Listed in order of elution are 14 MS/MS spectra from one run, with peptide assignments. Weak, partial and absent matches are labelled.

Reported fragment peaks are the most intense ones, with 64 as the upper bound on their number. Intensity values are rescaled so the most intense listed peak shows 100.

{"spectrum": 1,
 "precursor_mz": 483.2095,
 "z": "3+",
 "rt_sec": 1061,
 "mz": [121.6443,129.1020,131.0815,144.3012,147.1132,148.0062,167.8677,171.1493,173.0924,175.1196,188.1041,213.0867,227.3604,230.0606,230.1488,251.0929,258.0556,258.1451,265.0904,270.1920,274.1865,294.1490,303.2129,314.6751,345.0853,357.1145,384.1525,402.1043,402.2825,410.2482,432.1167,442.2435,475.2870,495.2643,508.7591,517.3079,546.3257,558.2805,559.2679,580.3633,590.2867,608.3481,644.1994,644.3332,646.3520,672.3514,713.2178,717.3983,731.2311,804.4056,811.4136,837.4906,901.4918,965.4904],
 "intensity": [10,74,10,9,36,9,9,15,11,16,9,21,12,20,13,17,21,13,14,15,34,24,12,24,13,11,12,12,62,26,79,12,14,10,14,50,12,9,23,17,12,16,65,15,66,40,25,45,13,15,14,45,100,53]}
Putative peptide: C[+57.0215]D[-18.0106]SSPDSAEDVRK
Assignment confidence: 80%
Close rivals: something unlisted (20%)
Annotated peaks: 129.1020 = y1-H2O | 147.1132 = y1 | 213.0867 = internal PD | 230.0606 = a2 | 258.0556 = b2 | 303.2129 = y2 | 314.6751 = y5-H2O++ | 345.0853 = b3 | 402.2825 = y3 | 432.1167 = b4 | 508.7591 = y9++ | 517.3079 = y4 | 644.1994 = b6 | 646.3520 = y5 | 713.2178 = b7-H2O | 717.3983 = y6 | 731.2311 = b7 | 804.4056 = y7

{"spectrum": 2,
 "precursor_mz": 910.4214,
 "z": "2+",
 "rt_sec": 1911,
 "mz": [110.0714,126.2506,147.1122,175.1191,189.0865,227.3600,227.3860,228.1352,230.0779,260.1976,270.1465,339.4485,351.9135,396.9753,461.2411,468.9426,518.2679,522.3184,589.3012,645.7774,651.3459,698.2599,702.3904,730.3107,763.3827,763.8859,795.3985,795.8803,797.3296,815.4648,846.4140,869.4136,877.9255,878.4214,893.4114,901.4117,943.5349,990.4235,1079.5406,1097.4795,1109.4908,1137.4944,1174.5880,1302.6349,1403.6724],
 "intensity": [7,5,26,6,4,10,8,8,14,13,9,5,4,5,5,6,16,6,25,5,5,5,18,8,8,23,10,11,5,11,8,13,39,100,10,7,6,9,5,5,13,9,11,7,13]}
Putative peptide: NDGSAERPYFM[+15.9949]SSTLK as its M+1 isotope
Assignment confidence: 90%
Close rivals: none in contention
Annotated peaks: 147.1122 = y1 | 230.0779 = b2 | 260.1976 = y2 | 730.3107 = b7 | 763.3827 = y14-CH4SO++ | 763.8859 = y14-CH4SO++ 13C | 795.3985 = y14++ | 877.9255 = precursor-CH4SO++ | 878.4214 = precursor-CH4SO++ 13C | 901.4117 = precursor-NH3++ | 990.4235 = b9 | 1137.4944 = b10

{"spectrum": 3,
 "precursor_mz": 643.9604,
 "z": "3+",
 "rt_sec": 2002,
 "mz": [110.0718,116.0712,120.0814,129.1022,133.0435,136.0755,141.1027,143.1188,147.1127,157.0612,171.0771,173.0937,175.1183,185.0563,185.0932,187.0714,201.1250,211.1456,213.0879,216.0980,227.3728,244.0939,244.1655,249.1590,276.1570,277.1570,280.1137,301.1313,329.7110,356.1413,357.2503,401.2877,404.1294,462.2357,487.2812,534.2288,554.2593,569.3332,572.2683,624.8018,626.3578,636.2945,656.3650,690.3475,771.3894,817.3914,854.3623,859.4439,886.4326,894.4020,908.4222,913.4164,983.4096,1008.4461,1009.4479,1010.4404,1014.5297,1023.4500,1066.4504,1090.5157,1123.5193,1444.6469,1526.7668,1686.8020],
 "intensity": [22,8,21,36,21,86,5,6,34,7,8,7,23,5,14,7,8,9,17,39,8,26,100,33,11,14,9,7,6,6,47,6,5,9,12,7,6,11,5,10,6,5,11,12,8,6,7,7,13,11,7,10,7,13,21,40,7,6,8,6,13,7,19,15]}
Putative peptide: NEC[+57.0215]FLS[+27.9949]HKDDSPDLPK
Assignment confidence: 85%
Close rivals: something unlisted (15%)
Annotated peaks: 110.0718 = imm H | 120.0814 = imm F | 129.1022 = y1-H2O | 133.0435 = imm C(cam) | 147.1127 = y1 | 185.0932 = internal SP | 211.1456 = internal LP | 213.0879 = internal PD | 216.0980 = a2 | 244.0939 = b2 | 244.1655 = y2 | 357.2503 = y3 | 404.1294 = b3 | 569.3332 = y5 | 624.8018 = y11-H2O++ | 656.3650 = y6 | 690.3475 = y12++ | 771.3894 = y7 | 886.4326 = y8 | 908.4222 = y15++ | 1014.5297 = y9 | 1526.7668 = y13 | 1686.8020 = y14

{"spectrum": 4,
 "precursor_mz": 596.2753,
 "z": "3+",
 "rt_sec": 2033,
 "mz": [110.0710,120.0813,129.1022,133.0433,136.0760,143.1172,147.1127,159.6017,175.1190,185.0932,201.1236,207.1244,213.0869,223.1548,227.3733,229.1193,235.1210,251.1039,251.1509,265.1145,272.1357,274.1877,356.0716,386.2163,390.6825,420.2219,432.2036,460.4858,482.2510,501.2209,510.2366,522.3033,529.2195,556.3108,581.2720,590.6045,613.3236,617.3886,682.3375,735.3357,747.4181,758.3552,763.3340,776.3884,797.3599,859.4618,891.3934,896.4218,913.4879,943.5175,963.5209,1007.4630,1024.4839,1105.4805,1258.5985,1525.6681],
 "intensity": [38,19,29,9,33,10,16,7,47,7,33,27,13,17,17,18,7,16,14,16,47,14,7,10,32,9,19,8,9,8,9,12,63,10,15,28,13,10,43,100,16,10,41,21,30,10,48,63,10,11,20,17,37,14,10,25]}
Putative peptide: RDPC[+57.0215]PHQVDC[+57.0215]FLSR
Assignment confidence: 99%
Close rivals: none in contention
Annotated peaks: 110.0710 = imm H | 120.0813 = imm F | 133.0433 = imm C(cam) | 175.1190 = y1 | 185.0932 = internal DP-CO | 201.1236 = internal LS | 207.1244 = internal PH-CO | 213.0869 = internal DP | 235.1210 = internal PH | 265.1145 = b4++ | 272.1357 = b2 | 501.2209 = a4 | 522.3033 = y4 | 529.2195 = b4 | 581.2720 = y9++ | 590.6045 = precursor-NH3+++ | 682.3375 = y5 | 735.3357 = a6 | 758.3552 = y12++ | 763.3340 = b6 | 797.3599 = y6 | 891.3934 = b7 | 896.4218 = y7 | 1007.4630 = y8-NH3 | 1024.4839 = y8 | 1105.4805 = b9 | 1258.5985 = y10 | 1525.6681 = b12

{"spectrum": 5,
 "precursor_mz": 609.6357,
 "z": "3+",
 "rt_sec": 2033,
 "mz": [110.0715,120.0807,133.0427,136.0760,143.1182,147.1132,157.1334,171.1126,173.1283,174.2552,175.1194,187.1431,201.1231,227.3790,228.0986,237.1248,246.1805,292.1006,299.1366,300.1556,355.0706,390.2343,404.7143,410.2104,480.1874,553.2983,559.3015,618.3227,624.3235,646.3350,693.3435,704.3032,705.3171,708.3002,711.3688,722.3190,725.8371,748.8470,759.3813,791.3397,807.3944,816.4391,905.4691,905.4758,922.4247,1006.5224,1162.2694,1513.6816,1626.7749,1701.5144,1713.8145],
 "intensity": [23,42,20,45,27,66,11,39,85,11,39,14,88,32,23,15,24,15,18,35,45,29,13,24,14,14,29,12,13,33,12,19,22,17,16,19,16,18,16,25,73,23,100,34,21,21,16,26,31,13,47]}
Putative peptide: LSLEGD[-18.0106]HSTPPSAYGSVK
Assignment confidence: 45%
Close rivals: LSLE[-18.0106]GDHSTPPSAYGSVK (20%); LSLEGDHS[-18.0106]TPPSAYGSVK (15%); something unlisted (20%)
The site of the modification is ambiguous.
Annotated peaks (top candidate): 110.0715 = imm H | 136.0760 = imm Y | 147.1132 = y1 | 173.1283 = a2 | 201.1231 = b2 | 246.1805 = y2 | 300.1556 = internal LEG | 390.2343 = y4 | 404.7143 = y8++ | 553.2983 = y5 | 711.3688 = y7 | 748.8470 = y15-NH3++ | 905.4758 = y9 | 922.4247 = b9 | 1006.5224 = y10 | 1513.6816 = y15 | 1626.7749 = y16 | 1713.8145 = y17

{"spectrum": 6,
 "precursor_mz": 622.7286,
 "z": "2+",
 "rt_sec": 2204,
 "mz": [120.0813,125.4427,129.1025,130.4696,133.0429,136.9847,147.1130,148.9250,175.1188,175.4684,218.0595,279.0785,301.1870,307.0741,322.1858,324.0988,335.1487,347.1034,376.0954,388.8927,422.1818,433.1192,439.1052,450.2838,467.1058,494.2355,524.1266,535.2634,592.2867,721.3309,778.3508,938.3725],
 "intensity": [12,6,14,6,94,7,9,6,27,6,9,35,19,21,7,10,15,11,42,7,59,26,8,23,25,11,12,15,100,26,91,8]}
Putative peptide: C[+39.9949]YC[+57.0215]GEGLSC[+57.0215]R
Assignment confidence: 75%
Close rivals: something unlisted (25%)
Annotated peaks: 133.0429 = imm C(cam) | 175.1188 = y1 | 218.0595 = internal C[+57.0215]G | 279.0785 = a2 | 307.0741 = b2 | 324.0988 = internal YC[+57.0215] | 335.1487 = y2 | 347.1034 = internal C[+57.0215]GE | 422.1818 = y3 | 439.1052 = a3 | 467.1058 = b3 | 524.1266 = b4 | 535.2634 = y4 | 592.2867 = y5 | 721.3309 = y6 | 778.3508 = y7 | 938.3725 = y8

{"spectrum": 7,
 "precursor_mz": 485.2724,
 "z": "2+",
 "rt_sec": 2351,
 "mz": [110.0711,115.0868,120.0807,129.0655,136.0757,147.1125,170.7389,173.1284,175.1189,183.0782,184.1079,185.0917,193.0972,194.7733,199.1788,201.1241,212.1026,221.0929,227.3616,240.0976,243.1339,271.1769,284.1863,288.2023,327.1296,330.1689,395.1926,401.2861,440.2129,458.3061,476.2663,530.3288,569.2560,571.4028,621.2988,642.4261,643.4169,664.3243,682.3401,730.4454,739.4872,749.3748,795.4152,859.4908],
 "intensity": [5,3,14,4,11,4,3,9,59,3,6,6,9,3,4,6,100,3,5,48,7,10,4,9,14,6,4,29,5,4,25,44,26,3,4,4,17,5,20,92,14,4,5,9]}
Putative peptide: QE[-18.0106]SLELIR
Assignment confidence: 85%
Close rivals: something unlisted (15%)
Annotated peaks: 173.1284 = internal SL-CO | 175.1189 = y1 | 201.1241 = internal SL | 212.1026 = a2 | 240.0976 = b2 | 243.1339 = internal LE | 271.1769 = y2-NH3 | 288.2023 = y2 | 327.1296 = b3 | 401.2861 = y3 | 440.2129 = b4 | 476.2663 = precursor-H2O++ | 530.3288 = y4 | 569.2560 = b5 | 643.4169 = y5 | 664.3243 = b6-H2O | 682.3401 = b6 | 730.4454 = y6

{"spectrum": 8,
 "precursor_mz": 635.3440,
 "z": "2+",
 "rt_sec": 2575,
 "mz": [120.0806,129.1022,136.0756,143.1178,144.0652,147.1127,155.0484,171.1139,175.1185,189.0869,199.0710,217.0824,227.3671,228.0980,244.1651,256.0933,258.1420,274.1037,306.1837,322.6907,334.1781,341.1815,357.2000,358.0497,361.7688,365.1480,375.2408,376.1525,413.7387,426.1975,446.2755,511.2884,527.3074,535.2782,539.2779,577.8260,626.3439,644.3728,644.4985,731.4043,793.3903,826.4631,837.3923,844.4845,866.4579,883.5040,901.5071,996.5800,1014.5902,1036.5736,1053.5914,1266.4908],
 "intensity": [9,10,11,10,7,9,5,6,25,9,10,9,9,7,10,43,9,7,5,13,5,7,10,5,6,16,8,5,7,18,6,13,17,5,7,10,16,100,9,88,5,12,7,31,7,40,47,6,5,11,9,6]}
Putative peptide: unidentified

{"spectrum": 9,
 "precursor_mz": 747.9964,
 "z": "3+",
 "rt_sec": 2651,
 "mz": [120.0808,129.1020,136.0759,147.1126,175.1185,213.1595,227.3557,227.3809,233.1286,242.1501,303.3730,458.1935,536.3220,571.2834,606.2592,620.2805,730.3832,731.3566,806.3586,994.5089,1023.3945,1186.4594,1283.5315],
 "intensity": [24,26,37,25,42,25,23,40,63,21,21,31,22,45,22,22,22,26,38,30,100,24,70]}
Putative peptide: NTQNLLQM[+15.9949]PYGC[+57.0215]GEQN[+0.9840]MAR
Assignment confidence: 70%
Close rivals: NTQNLLQM[+15.9949]PYGC[+57.0215]GEQ[+0.9840]NMAR (20%)
The site of the modification is ambiguous.
Annotated peaks (top candidate): 136.0759 = imm Y | 175.1185 = y1 | 242.1501 = internal LQ | 458.1935 = b4 | 571.2834 = b5 | 620.2805 = y5 | 1023.3945 = y9 | 1186.4594 = y10

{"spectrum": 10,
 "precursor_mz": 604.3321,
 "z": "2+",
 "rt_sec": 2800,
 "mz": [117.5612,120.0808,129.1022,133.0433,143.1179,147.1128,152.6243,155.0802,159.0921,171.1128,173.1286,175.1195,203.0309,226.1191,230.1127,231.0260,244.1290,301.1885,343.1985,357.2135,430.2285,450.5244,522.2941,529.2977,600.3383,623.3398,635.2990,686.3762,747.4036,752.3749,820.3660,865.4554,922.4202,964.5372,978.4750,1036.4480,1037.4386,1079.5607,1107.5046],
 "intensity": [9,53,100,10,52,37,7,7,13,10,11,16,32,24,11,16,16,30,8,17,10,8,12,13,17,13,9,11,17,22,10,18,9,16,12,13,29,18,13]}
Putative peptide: KDVLETFT[+27.9949]VK
Assignment confidence: 85%
Close rivals: something unlisted (15%)
Annotated peaks: 120.0808 = imm F | 129.1022 = y1-H2O | 147.1128 = y1 | 226.1191 = b2-H2O | 244.1290 = b2 | 343.1985 = b3 | 357.2135 = y3-H2O | 522.2941 = y4 | 623.3398 = y5 | 686.3762 = b6 | 752.3749 = y6 | 865.4554 = y7 | 964.5372 = y8 | 1079.5607 = y9

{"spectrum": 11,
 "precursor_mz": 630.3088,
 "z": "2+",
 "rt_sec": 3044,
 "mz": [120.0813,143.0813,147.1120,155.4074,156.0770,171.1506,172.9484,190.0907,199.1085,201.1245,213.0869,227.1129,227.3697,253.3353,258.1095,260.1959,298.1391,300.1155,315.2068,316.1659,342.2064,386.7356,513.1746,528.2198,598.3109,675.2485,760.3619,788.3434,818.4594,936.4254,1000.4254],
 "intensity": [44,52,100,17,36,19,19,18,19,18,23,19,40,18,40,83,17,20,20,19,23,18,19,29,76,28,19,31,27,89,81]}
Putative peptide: C[+39.9949]RLDM[+15.9949]IPDLK
Assignment confidence: 70%
Close rivals: something unlisted (30%)
Annotated peaks: 147.1120 = y1 | 260.1959 = y2 | 300.1155 = b2 | 528.2198 = b4 | 598.3109 = precursor-CH4SO++ | 675.2485 = b5 | 788.3434 = b6 | 936.4254 = b8-CH4SO | 1000.4254 = b8

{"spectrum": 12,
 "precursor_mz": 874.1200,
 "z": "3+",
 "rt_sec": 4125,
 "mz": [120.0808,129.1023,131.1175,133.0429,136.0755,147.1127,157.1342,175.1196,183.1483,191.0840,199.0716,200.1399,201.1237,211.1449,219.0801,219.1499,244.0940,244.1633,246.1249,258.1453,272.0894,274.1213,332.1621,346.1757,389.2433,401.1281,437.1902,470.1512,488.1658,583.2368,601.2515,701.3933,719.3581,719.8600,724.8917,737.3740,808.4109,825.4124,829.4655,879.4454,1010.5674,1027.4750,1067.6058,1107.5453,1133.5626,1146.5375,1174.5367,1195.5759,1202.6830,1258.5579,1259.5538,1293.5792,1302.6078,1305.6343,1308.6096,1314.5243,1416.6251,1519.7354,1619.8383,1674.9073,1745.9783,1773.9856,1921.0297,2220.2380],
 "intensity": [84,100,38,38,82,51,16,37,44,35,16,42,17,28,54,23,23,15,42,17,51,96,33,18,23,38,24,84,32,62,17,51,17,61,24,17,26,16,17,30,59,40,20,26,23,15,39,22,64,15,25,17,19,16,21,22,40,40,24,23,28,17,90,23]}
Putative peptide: [+27.9949]-NEESLVFVQTDKPIYKPEQTVK
Assignment confidence: 90%
Close rivals: none in contention
Annotated peaks: 120.0808 = imm F | 129.1023 = y1-H2O | 136.0755 = imm Y | 147.1127 = y1 | 244.0940 = a2 | 272.0894 = b2 | 401.1281 = b3 | 470.1512 = b4-H2O | 488.1658 = b4 | 583.2368 = b5-H2O | 601.2515 = b5 | 701.3933 = y6 | 829.4655 = y7 | 1010.5674 = y17++ | 1202.6830 = y10 | 1674.9073 = y14 | 1773.9856 = y15 | 1921.0297 = y16 | 2220.2380 = y19

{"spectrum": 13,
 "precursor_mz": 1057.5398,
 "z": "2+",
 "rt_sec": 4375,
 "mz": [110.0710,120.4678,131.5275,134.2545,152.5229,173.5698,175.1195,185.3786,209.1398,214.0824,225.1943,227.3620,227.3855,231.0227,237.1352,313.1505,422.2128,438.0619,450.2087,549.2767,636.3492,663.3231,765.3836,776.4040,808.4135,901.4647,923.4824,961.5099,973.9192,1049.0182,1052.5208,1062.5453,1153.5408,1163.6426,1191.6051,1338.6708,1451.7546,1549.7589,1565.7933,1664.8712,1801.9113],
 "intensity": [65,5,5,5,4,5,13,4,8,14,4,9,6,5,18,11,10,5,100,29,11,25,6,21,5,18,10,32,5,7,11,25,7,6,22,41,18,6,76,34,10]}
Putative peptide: [+27.9949]-NAVHVNLFETPVEAQYVR
Assignment confidence: 85%
Close rivals: something unlisted (15%)
Annotated peaks: 110.0710 = imm H | 175.1195 = y1 | 209.1398 = internal VH-CO | 214.0824 = b2 | 237.1352 = internal VH | 313.1505 = b3 | 422.2128 = a4 | 450.2087 = b4 | 549.2767 = b5 | 636.3492 = y5 | 663.3231 = b6 | 765.3836 = y6 | 776.4040 = b7 | 901.4647 = y15++ | 923.4824 = b8 | 961.5099 = y8 | 1049.0182 = precursor-NH3++ | 1052.5208 = b9 | 1062.5453 = y9 | 1153.5408 = b10 | 1191.6051 = y10 | 1338.6708 = y11 | 1451.7546 = y12 | 1549.7589 = b14 | 1565.7933 = y13 | 1664.8712 = y14 | 1801.9113 = y15

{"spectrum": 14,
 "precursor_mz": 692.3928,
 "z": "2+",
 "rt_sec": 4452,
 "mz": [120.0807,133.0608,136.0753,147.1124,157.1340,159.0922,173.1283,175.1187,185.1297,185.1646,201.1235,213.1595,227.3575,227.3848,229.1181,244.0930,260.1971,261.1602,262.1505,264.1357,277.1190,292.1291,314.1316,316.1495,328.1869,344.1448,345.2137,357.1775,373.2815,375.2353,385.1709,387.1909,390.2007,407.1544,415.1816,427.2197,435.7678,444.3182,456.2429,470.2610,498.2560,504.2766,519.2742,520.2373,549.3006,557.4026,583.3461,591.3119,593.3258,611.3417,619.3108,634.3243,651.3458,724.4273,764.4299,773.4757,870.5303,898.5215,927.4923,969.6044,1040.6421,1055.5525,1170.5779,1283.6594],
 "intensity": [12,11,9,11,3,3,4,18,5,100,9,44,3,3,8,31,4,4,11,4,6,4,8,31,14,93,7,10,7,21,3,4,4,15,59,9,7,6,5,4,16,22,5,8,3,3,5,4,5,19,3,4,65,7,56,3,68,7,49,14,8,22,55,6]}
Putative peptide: [+27.9949]-SDLAVPSELALLK
Assignment confidence: 80%
Close rivals: S[+27.9949]DLAVPSELALLK (5%); something unlisted (15%)
The site of the modification is ambiguous.
Annotated peaks (top candidate): 147.1124 = y1 | 260.1971 = y2 | 316.1495 = a3 | 344.1448 = b3 | 373.2815 = y3 | 387.1909 = a4 | 415.1816 = b4 | 427.2197 = internal PSEL | 435.7678 = y8++ | 444.3182 = y4 | 498.2560 = internal PSELA | 557.4026 = y5 | 611.3417 = internal PSELAL | 773.4757 = y7 | 870.5303 = y8 | 969.6044 = y9 | 1040.6421 = y10

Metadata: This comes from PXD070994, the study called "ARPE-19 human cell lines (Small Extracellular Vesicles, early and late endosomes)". Biological source: Homo sapiens. Sample details: strain: ARPE-19; material: small extracellular vesicles. Digestion was done with trypsin. Instrument for these spectra: Q Exactive HF.